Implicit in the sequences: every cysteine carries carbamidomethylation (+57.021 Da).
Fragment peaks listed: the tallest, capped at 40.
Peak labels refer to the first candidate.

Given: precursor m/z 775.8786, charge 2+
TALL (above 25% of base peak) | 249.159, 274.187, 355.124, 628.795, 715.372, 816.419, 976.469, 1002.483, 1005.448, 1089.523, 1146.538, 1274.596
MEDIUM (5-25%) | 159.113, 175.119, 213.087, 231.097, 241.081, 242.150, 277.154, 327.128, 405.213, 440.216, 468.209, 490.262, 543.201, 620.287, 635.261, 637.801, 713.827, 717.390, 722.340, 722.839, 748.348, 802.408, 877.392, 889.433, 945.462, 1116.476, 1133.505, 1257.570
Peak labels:
y1: 175.12
internal-ET-H2O: 213.09
internal-ET: 231.10
internal-LQ: 242.15
a2: 249.16
y2: 274.19
b2: 277.15
b3: 405.21
y4: 490.26
y12-H2O²⁺: 628.80
y12²⁺: 637.80
y6: 715.37
y7: 816.42
y8: 945.46
y9: 1002.48
y10: 1089.52
y11: 1146.54
y12-NH3: 1257.57
y12: 1274.60
Assignment: YLQGSGETPQTDVR (confidence 99%)
Modifications: none
Precursor mass error: +3.5 ppm
Protein: Neutral alpha-glucosidase AB (GANAB, Q14697)
Residues: 341-354
Species: Homo sapiens
Observed mass: 1549.743 Da
Stretches of unproven order: Y1-L2, P9-Q10, T11-D12

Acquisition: Organism of origin: Homo sapiens. Frag. method: HCD.